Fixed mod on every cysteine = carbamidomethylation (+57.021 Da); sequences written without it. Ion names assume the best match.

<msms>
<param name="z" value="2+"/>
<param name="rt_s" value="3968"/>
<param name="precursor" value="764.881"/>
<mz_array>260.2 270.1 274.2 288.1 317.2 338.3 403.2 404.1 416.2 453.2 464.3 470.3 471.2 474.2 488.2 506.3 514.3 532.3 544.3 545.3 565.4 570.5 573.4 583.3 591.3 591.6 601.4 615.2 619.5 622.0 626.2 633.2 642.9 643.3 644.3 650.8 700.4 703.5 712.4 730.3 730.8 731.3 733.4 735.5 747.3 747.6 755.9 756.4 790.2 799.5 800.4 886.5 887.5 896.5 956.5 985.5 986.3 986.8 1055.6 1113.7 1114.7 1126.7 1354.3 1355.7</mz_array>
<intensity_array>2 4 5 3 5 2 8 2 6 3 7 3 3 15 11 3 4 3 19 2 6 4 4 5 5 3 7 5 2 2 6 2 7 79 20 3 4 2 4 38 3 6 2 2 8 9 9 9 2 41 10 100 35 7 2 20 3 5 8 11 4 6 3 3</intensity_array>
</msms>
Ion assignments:
| m/z | ion |
|---|---|
| 274.2 | y2 |
| 403.2 | y3 |
| 474.2 | y4 |
| 573.4 | y5 |
| 799.5 | y7 |
| 886.5 | y8 |
| 985.5 | y9 |
| 1113.7 | y10 |
| 700.4 | y13++ |
| 288.1 | b3 |
| 416.2 | b4 |
| 544.3 | b5 |
| 643.3 | b6 |
| 730.3 | b7 |
| 956.5 | b9 |
| 1055.6 | b10 |
| 270.1 | b3-H2O |
| 626.2 | b6-NH3 |
| 712.4 | b7-H2O |
| 260.2 | a3 |
| 755.9 | precursor-H2O++ |
| 404.1 | y3 isotope |
| 545.3 | b5 isotope |
| 644.3 | b6 isotope |
| 800.4 | y7 isotope |
| 887.5 | y8 isotope |
| 1114.7 | y10 isotope |
Putative IDs:
#1 (+42.01)-SSAQQVSPEVAEVR | 0.99
PTMs: acetylation on the N-terminus; Elemental formula: C63H105N19O25; Explained intensity: 73%; Bond coverage: 10 of 13; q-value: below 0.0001; Measured neutral mass: 1527.747 Da; Residues whose order the peaks leave open: S2-A3, P8-E9, V13-R14

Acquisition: This sample is of Prymnesium parvum origin. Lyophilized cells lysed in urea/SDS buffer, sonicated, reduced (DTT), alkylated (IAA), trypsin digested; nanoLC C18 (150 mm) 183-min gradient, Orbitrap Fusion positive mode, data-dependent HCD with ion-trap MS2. Recorded for this sample: strain: 12B1; material: lyophilized cell pellet; extract: tryptic peptides (urea/SDS lysate). The digest was prepared with trypsin. Peptides were fragmented with CID and the spectra were recorded on Orbitrap Fusion. Fragment masses are of low resolution, good to about 0.5 m/z.